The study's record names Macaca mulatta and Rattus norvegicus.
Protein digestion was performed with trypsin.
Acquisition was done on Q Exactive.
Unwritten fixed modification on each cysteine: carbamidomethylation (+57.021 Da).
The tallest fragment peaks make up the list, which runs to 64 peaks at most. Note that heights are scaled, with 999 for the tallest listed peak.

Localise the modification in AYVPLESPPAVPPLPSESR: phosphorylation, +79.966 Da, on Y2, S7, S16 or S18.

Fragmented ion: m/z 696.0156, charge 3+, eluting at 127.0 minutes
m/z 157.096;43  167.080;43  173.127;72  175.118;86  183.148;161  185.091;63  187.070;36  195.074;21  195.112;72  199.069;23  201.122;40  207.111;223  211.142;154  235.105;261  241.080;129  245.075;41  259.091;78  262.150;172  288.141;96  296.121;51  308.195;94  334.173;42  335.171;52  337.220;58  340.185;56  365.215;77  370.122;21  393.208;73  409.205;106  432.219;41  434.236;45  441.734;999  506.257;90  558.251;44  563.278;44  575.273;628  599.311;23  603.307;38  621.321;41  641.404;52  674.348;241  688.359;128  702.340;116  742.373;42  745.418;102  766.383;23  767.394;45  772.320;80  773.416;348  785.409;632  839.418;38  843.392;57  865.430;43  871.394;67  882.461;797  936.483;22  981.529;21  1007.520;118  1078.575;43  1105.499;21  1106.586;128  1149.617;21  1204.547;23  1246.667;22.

Placement on S7 fits b2 at 235.105 and b3 at 334.173; placement on Y2 does not. The observation of y8²⁺ at 441.734, y7 at 785.409 and y8 at 882.461 is consistent with S7 and inconsistent with S16. Looking at y8²⁺ at 441.734, y7 at 785.409 and y8 at 882.461, the match is with S7, not with S18. AYVPLES[Phospho]PPAVPPLPSESR, with S7 as the site.

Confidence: near certain
Ion assignments:
- 441.734: y8²⁺
- 882.461: y8
- 785.409: y7
- 575.273: y5
- 235.105: b2
- 207.111: a2
- 262.150: y2
- 183.148: internal-PL-CO
- 211.142: internal-PL
- 688.359: y6
- 1106.586: b11-H3PO4
- 1007.520: b10-H3PO4
- 288.141: y5²⁺
- 308.195: internal-PPL
- 175.118: y1
- 365.215: internal-PPAV
- 393.208: y7²⁺
- 195.112: internal-PP
- 185.091: internal-PS
- 340.185: internal-PLE
- 767.394: y7-H2O
- 558.251: y5-NH3
- 865.430: y8-NH3
- 167.080: internal-PS-H2O
- 157.096: internal-PS-CO
- 334.173: b3
- 742.373: b7-H3PO4
- 621.321: internal-PPLPSE
- 839.418: b8-H3PO4
- 1204.547: b11
- 936.483: b9-H3PO4
- 1246.667: y12
- 981.529: y9
- 1149.617: y11